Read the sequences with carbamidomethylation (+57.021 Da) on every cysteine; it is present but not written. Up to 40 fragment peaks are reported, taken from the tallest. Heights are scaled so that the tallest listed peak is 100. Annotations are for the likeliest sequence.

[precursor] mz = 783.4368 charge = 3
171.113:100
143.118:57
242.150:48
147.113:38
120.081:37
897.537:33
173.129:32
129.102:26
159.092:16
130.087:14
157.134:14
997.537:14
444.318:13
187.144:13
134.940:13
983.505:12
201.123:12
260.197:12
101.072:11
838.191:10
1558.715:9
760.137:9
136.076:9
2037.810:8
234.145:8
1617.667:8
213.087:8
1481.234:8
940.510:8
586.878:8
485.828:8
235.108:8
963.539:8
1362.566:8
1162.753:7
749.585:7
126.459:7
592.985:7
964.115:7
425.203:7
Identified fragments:
147.113  y1 +K
260.197  y2 +L
187.144  y3++ +L
444.318  y4 +A
897.537  y8
940.510  y17++
997.537  y18++ +N
171.113  b2 +VA
242.150  b3 +A
129.102  y1-H2O
130.087  y1-NH3
963.539  b10-NH3
143.118  a2
213.087  int DP
101.072  immonium Q
Match: VAALNGQRLGLQDDPDLQALLK (very likely)
Calculated monoisotopic mass: 2347.2860 Da
Mass error: +1.1 ppm
Intensity explained: 59%
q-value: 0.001
Species: Mus musculus
Residues the ladder does not order: V1-A2, G6-D14, P15-Q18

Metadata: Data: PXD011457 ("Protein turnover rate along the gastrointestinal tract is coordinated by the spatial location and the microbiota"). The analysed material came from Mus musculus. The study measures protein turnover and expression of intestinal epithelial cell proteins in mice by in vivo stable isotope labelling over time. Five intestinal segments are compared, and germ-free mice are compared with conventionally raised mice. Recorded for this sample: treatment: germ-free. Proteolysis was carried out with trypsin. Tandem mass spectra were obtained by HCD.